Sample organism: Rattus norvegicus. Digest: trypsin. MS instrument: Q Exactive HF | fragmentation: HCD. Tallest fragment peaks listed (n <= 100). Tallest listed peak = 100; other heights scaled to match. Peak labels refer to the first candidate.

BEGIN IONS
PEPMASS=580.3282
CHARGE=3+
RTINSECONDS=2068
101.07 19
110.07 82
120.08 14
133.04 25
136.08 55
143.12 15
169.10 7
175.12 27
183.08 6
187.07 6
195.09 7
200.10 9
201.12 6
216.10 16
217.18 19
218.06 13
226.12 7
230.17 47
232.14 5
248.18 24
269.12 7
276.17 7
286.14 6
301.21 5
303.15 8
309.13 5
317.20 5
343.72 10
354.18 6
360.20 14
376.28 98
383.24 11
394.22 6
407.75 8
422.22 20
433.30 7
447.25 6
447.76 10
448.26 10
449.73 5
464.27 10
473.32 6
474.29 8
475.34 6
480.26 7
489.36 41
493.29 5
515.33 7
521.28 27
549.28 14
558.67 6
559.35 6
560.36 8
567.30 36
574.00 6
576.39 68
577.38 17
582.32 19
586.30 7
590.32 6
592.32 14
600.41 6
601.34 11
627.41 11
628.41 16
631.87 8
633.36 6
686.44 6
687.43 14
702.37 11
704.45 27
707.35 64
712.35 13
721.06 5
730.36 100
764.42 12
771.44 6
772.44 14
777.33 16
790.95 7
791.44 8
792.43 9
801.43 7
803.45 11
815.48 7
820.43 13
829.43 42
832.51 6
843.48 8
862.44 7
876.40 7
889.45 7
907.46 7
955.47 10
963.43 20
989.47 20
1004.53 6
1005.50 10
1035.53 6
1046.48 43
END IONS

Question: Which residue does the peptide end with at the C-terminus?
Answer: K = lysine.

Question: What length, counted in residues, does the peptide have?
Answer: It has 15 residues.

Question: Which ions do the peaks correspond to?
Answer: 376.28 = y1 | 489.36 = y2 | 576.39 = y3 | 704.45 = y4 | 832.51 = y5 | 195.09 = b2 | 422.22 = b5 | 521.28 = b6 | 592.32 = b7 | 707.35 = b8 | 354.18 = b8(2+) | 820.43 = b9 | 907.46 = b10 | 1035.53 = b11 | 686.44 = y4-18 | 687.43 = y4-17 | 343.72 = y4-18(2+) | 815.48 = y5-17 | 407.75 = y5-18(2+) | 601.34 = y9-17(2+) | 889.45 = b10-18 | 394.22 = a5 | 493.29 = a6 | 286.14 = VAD internal | 101.07 = Imm-Q | 110.07 = Imm-H | 230.17 = cleaved tag

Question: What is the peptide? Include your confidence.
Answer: HGGGIVADLSQQSLK(+229.16), confident, 99%

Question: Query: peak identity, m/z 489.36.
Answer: That peak, m/z 489.36, is y2: the last 2 residues (LK), charge 1+.